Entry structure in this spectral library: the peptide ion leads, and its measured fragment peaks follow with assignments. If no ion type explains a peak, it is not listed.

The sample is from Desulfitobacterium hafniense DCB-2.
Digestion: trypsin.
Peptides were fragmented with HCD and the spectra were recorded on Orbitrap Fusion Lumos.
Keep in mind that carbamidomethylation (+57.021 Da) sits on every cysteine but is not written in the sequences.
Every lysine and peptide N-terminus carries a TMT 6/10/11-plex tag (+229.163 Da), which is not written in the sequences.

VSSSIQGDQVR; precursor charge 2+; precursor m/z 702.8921
101.072;7 <Imm-Q>
158.093;18 <y1-NH3>
175.120;46 <y1>
186.089;5 <int. QG>
230.172;100 <intact tag>
244.095;10 <int. DQ>
257.163;11 <y2-NH3>
274.189;6 <y2>
301.117;17 <int. QGD>
301.246;33 <a1>
329.241;37 <b1>
384.238;9 <y3-H2O>
385.221;10 <y3-NH3>
402.249;97 <y3>
416.274;13 <b2>
475.313;9 <a3>
503.308;15 <b3>
562.345;10 <a4>
572.328;12 <b4-H2O>
574.300;13 <y5>
590.339;66 <b4>
685.411;9 <b5-H2O>
815.441;13 <y7>
831.484;23 <b6>
902.472;14 <y8>
989.506;19 <y9>
1003.532;73 <b8>
1058.529;6 <y10-H2O>
1076.540;85 <y10>
1103.602;7 <a9>
1131.591;21 <b9>
Confidence: secure

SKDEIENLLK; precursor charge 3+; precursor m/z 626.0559
230.172;76 <intact tag>
244.095;4 <int. EN>
317.205;6 <b1>
337.736;5 <b2++>
357.180;4 <int. IEN>
376.279;74 <y1>
395.250;100 <b3++>
459.772;83 <b4++>
489.364;72 <y2>
516.315;23 <b5++>
580.836;52 <b6++>
602.449;25 <y3>
620.050;6 <precursor-H2O+++>
620.384;28 <precursor-NH3+++>
620.714;48 <precursor-NH3+++ 13C>
637.858;91 <b7++>
694.401;28 <b8++>
694.902;37 <b8++ 13C>
716.492;34 <y4>
750.942;7 <b9++>
789.493;15 <b3>
827.524;7 <y5-H2O>
828.512;4 <y5-NH3>
845.535;24 <y5>
890.541;4 <a4>
918.535;14 <b4>
958.620;14 <y6>
1031.621;7 <b5>
1069.652;4 <y7-H2O>
1087.663;18 <y7>
1088.666;18 <y7 13C>
1132.670;4 <a6>
1160.664;9 <b6>
1161.667;10 <b6 13C>
1202.682;8 <y8>
1274.706;16 <b7>
1387.791;6 <b8>
1388.798;7 <b8 13C>
Confidence: secure

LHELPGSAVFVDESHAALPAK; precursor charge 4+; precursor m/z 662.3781
102.056;7 <Imm-E>
110.072;22 <Imm-H>
120.082;7 <Imm-F>
155.083;8 <int. PG>
209.105;4 <int. HA>
211.146;3 <int. LP>
219.151;5 <int. VF-CO>
224.105;14 <int. PGS-H2O>
225.100;3 <int. SH>
230.172;34 <intact tag>
240.663;12 <b2++>
242.116;13 <int. PGS>
247.146;4 <int. VF>
272.689;5 <y3++>
280.143;3 <int. HAA>
296.138;3 <int. SHA>
305.185;28 <b3++>
313.154;15 <int. PGSA>
315.263;6 <a1>
343.258;17 <b1>
361.727;14 <b4++>
362.174;2 <int. FVD>
367.176;3 <int. SHAA>
376.280;24 <y1>
412.223;6 <int. PGSAV>
438.765;4 <b6++>
447.317;11 <y2>
452.323;6 <a2>
473.276;9 <b7-H2O++>
480.318;36 <b2>
482.281;3 <b7++>
508.795;7 <b8-H2O++>
517.800;4 <b8++>
544.371;100 <y3>
559.293;3 <int. PGSAVF>
581.366;10 <a3>
609.362;69 <b3>
657.456;21 <y4>
694.451;9 <a4>
722.447;55 <b4>
728.493;21 <y5>
757.421;4 <y12++>
799.531;18 <y6>
936.590;5 <y7>
1023.622;4 <y8>
1034.591;4 <b8>
1267.694;3 <y10>
Confidence: secure

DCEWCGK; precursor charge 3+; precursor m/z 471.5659
102.056;13 <Imm-E>
133.044;12 <Imm-C(cam)>
159.093;73 <Imm-W>
230.172;100 <intact tag>
297.169;3 <y3++>
345.199;18 <b1>
358.266;4 <y1-H2O>
376.278;72 <y1>
433.300;68 <y2>
477.235;15 <a2>
505.232;25 <b2>
576.310;3 <y3-NH3>
593.332;36 <y3>
606.279;41 <a3>
634.275;41 <b3>
Confidence: probable